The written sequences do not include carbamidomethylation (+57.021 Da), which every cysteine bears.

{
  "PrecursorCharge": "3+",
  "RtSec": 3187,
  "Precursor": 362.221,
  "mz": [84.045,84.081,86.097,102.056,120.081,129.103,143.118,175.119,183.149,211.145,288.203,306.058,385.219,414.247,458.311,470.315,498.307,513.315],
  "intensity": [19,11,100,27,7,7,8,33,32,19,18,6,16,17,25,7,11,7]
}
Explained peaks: 84.045 (immonium E-H2O) | 86.097 (immonium L/I) | 102.056 (immonium E) | 175.119 (y1) | 288.203 (y2) | 385.219 (b3) | 458.311 (y4) | 498.307 (b4)
Proposed peptide: LRDLEGLLR, 99%
Modified residues: none
Elemental formula: C47H85N15O14
Calculated monoisotopic mass: 1083.6400 Da
Intensity explained: 67%
Measured neutral mass: 1083.641 Da

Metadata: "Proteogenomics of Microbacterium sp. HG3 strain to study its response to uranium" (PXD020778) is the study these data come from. The sample was sourced from Microbacterium sp. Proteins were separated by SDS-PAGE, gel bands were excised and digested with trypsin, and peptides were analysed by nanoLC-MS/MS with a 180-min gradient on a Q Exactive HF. Conditions of this sample: strain: HG3. The protease here was trypsin. The mass spectrometer was Q Exactive HF.